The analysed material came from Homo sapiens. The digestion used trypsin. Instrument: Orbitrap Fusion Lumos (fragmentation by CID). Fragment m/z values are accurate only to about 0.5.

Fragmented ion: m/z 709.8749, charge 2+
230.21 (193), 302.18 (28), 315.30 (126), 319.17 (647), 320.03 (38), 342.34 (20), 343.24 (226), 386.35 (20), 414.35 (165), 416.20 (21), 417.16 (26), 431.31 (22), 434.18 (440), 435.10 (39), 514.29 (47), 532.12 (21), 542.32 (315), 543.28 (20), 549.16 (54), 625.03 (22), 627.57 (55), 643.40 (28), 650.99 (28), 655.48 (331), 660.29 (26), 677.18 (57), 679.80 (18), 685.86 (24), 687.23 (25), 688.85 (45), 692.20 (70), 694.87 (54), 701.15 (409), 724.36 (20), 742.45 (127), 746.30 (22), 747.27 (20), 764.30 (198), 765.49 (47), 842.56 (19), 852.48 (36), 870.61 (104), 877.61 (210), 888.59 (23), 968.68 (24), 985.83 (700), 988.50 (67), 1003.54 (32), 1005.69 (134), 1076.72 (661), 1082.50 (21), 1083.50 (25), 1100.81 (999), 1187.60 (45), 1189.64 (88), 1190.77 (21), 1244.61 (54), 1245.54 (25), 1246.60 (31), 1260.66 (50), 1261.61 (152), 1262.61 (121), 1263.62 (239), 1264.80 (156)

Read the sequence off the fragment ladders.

The precursor at m/z 709.8749 with charge 2+ has a neutral mass of 1417.735 Da.

Take water plus a proton (19.018) as the start and read the y series from the C-terminus:
y ion 319.17: +300.15 = a gap that fits H + Y, or N + W (order open)
y ion 434.18: +115.01 = D
y ion 549.16: +114.98 = D
y ion 677.18: +128.02 = Q
y ion 764.30: +87.12 = S
y ion 877.61: +113.31 = L/I
y ion 1005.69: +128.08 = Q
y ion 1076.72: +71.03 = A
MH+ - last y ion: 342.02 = L/I with the terminal +229.16

b ions: N-terminus first, starting mass one proton (1.007):
b1 343.24: +342.23 = L/I with the terminal +229.16
b2 414.35: +71.11 = A
b3 542.32: +127.97 = Q
b4 655.48: +113.16 = L/I
b5 742.45: +86.97 = S
b6 870.61: +128.16 = Q
b7 985.83: +115.22 = D
b8 1100.81: +114.98 = D
b9 1187.60: +86.79 = S
b10 1244.61: +57.01 = G
What is left from the last b ion to MH+ less water: 156.12 = R

The match is (tmt)-IAQLSQDDSGR (calculated mass 1417.736 Da). These steps cannot tell L from I.

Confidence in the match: very strong, 99%
Matched peaks: 302.18 y3-NH3, 315.30 a1, 319.17 y3, 343.24 b1, 386.35 a2, 414.35 b2, 416.20 y4-H2O, 417.16 y4-NH3, 434.18 y4, 435.10 y4 iso1, 514.29 a3, 542.32 b3, 543.28 b3 iso1, 549.16 y5, 627.57 a4, 655.48 b4, 660.29 y6-NH3, 677.18 y6, 701.15 precursor-H2O^2, 724.36 b5-H2O, 742.45 b5, 746.30 y7-H2O, 764.30 y7, 765.49 y7 iso1, 852.48 b6-H2O, 870.61 b6, 877.61 y8, 968.68 b7-NH3, 985.83 b7, 988.50 y9-NH3, 1005.69 y9, 1076.72 y10, 1082.50 b8-H2O, 1083.50 b8-NH3, 1100.81 b8, 1187.60 b9, 1244.61 b10, 1245.54 b10 iso1